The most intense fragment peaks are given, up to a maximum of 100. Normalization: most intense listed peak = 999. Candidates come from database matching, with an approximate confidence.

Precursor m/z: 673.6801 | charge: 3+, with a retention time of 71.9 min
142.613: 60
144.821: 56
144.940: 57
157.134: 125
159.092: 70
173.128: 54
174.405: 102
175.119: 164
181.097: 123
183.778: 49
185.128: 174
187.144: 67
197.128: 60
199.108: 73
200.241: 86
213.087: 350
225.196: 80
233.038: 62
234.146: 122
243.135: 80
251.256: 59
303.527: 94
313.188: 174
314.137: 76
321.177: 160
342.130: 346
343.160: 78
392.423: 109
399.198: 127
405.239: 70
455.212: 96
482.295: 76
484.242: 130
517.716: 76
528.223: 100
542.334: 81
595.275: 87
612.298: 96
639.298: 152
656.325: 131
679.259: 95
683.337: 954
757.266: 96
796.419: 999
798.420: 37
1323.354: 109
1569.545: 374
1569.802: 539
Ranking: {"LALENDLPDEILAQYSSK": "very likely, 90%"}
PTMs: none
Backbone bonds with an ion: 8 of 17
Measured neutral mass: 2018.018 Da
Residues whose order the peaks leave open: L1-A2, L3-D6, L7-I11, S17-K18
Peak identities: a_2 at 157.134 | b_2 at 185.128 | internal PD at 213.087 | y_2 at 234.146 | internal LE at 243.135 | internal LAQ at 313.188 | y_3 at 321.177 | internal PDE at 342.130 | internal NDL at 343.160 | internal LPDE at 455.212 | y_4 at 484.242 | y_5-NH3 at 595.275 | y_5 at 612.298 | b_6-NH3 at 639.298 | b_6 at 656.325 | y_6 at 683.337 | y_7 at 796.419

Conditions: This one is from Schistosoma mansoni. The study maps the proteins of the esophagus and gut of adult Schistosoma mansoni to find vaccine candidates targeted by protective immunity. Dissected esophageal fragments and male heads were compared by shotgun proteomics with the posterior third of the male body, used as a reference proteome for relative quantification. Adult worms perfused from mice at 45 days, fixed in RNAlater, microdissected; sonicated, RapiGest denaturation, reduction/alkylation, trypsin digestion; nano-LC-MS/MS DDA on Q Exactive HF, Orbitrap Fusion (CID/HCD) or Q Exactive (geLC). Experimental condition: material: esophageal fragment; time: adult, 45 days after mouse infection. The sample was digested using trypsin.